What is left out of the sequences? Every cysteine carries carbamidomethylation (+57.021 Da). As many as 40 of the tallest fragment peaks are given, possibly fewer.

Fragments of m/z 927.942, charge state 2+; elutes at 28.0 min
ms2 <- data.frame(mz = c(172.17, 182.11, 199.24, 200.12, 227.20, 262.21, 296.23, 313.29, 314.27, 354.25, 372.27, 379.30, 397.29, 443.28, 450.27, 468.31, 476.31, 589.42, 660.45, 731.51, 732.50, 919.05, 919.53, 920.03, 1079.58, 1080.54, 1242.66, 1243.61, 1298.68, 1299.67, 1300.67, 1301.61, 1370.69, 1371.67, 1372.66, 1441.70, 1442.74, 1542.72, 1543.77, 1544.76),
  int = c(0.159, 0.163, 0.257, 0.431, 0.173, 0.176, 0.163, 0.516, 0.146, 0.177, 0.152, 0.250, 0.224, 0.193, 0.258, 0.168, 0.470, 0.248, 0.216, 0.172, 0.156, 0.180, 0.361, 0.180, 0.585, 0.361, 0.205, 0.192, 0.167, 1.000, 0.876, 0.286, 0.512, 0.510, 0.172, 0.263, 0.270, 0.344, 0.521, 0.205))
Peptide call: QAITAAGYGCMAAIDVDK - 0.99
PTMs: only the fixed ones | Molecular formula: C78H127N21O27S2 | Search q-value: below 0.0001 | Protein's organism: Nitrosopumilus maritimus | Precursor neutral mass: 1853.869 Da | Residues whose order the peaks leave open: Q1-A2, G9-M11, D15-V16, D17-K18
What each peak is: 1299.67 y12+, 1300.67 y12+ M+1, 1079.58 y10+, 313.29 b3+, 1370.69 y13+, 1371.67 y13+ M+1, 476.31 y4+, 200.12 b2+, 1080.54 y10+ M+1, 1542.72 y15+, 1442.74 y14+ M+1, 1441.70 y14+, 589.42 y5+, 397.29 b4-NH3+, 660.45 y6+, 1242.66 y11+, 1243.61 y11+ M+1, 919.05 p-H2O++, 262.21 y2+, 731.51 y7+, 468.31 b5-NH3+, 182.11 b2-H2O+, 296.23 b3-NH3+, 172.17 a2+

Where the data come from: The sample was obtained from Nitrosopumilus maritimus SCM1. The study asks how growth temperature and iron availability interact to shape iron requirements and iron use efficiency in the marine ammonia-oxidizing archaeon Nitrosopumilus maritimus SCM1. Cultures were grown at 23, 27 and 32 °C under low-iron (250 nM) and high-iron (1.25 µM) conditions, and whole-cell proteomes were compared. Digestion: trypsin. What were the spectra measured on? Orbitrap Fusion. The fragment scans are low resolution (about ±0.5 m/z).